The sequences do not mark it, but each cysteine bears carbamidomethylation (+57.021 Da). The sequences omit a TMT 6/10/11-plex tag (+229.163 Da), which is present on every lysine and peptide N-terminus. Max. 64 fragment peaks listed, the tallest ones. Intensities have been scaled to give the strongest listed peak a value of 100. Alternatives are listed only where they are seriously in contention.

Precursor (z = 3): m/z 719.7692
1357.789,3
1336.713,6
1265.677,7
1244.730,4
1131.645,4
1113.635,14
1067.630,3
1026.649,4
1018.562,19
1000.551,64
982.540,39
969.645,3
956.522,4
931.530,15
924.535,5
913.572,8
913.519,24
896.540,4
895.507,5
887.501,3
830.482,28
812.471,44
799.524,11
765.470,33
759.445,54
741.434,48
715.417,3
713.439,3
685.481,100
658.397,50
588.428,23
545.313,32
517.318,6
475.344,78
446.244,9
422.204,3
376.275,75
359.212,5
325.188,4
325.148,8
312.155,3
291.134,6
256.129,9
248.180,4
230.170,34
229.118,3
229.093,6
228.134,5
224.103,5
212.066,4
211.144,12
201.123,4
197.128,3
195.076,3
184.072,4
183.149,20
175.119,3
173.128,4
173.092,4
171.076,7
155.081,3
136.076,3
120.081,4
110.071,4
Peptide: ESVLTATSILNNPIVK - very high, 99%
Calculated monoisotopic mass: 2156.2822 Da
Precursor error: +1.6 ppm
Matched intensity: 81%
Backbone bonds with an ion: 15 of 15
From protein: DBIRD complex subunit ZNF326 (ZNF326, Q5BKZ1)
Residues: 444-459
Protein's organism: Homo sapiens
Measured neutral mass: 2156.286 Da
Ions assigned: [(155.081, "int TA-H2O"), (173.092, "int TA"), (173.128, "int SI-CO"), (183.149, "int PI-CO"), (201.123, "int SI"), (211.144, "int PI"), (228.134, "int LN"), (229.093, "int NN"), (230.170, "tag ion"), (325.188, "int NPI"), (359.212, "b1"), (376.275, "y1"), (446.244, "b2"), (475.344, "y2"), (517.318, "a3"), (545.313, "b3"), (588.428, "y3"), (658.397, "b4"), (685.481, "y4"), (741.434, "b5-H2O"), (759.445, "b5"), (799.524, "y5"), (812.471, "b6-H2O"), (830.482, "b6"), (896.540, "y6-NH3"), (913.519, "b7-H2O"), (913.572, "y6"), (931.530, "b7"), (1000.551, "b8-H2O"), (1018.562, "b8"), (1026.649, "y7"), (1113.635, "b9-H2O"), (1131.645, "b9"), (1244.730, "b10")]

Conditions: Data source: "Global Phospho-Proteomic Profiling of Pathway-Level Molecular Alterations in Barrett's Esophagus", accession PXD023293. This one is from Homo sapiens. Experimental condition: material: esophageal biopsy; multiplexed: Barrett's esophagus, paired adjacent normal and non-Barrett's control biopsies. Digestion enzyme: trypsin. Instrument = Q Exactive HF-X. Fragment peaks have been charge-reduced to 1+ wherever their charge could be determined.